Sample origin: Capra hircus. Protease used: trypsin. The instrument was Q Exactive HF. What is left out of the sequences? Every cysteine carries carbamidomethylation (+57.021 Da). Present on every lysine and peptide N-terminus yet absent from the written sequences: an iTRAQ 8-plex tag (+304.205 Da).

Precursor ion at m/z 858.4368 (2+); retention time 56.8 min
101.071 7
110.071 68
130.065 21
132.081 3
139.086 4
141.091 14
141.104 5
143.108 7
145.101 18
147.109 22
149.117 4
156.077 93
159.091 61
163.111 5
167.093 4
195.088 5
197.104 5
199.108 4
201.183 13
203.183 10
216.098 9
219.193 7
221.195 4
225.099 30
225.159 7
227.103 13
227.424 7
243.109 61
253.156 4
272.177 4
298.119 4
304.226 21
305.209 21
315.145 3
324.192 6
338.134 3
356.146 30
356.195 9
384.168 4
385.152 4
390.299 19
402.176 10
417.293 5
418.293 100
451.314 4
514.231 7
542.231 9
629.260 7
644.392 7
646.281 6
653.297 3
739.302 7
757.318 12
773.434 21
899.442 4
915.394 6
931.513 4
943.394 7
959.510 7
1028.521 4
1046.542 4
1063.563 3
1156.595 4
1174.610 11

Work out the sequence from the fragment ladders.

At charge 2+, a precursor m/z of 858.4368 gives a neutral mass of 1714.859 Da.

y fragments, read from the C-terminus, starting with one water and one proton (19.018):
y1 156.077: +137.059 = H
y2 243.109: +87.032 = S
y3 356.195: +113.086 = L/I
Last y -> MH+ (whole peptide): 1359.67 = an unread stretch

Start at 1.007 (a proton) and follow the b series from the N-terminus:
b1 418.293: +417.286 = L/I with the terminal +304.21
b3 644.392: +226.099 = tentatively E + P, order unknown
b4 773.434: +129.042 = E
b5 959.510: +186.076 = W
b6 1046.542: +87.032 = S
b7 1174.610: +128.068 = Q

Given the precursor mass, the b ion at 1174.610 and the y ion at 356.195 break bonds that are 186.07 apart: W

The steps fix L[226.099 Da]EWSQWLSH, where a mass stands for residues that they leave open. I and L are not distinguished.

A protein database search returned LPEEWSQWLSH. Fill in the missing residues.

- PE: calculated 226.095, observed 226.099
Peptide mass: 1714.862 Da (calculated).

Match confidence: confident
Peak annotations:
mz,ion
101.07,Q immonium
110.07,H immonium
156.08,y1
159.09,W immonium
199.11,int. PE-CO
216.10,int. SQ
225.10,y2-H2O
227.10,int. PE
243.11,y2
315.15,int. QW
338.13,int. PEE-H2O
356.15,int. PEE
356.20,y3
384.17,int. WSQ-H2O
390.30,a1
402.18,int. WSQ
418.29,b1
629.26,int. PEEWS
644.39,b3
653.30,y5-NH3
757.32,int. PEEWSQ
773.43,b4
959.51,b5
1028.52,b6-H2O
1046.54,b6
1156.60,b7-H2O
1174.61,b7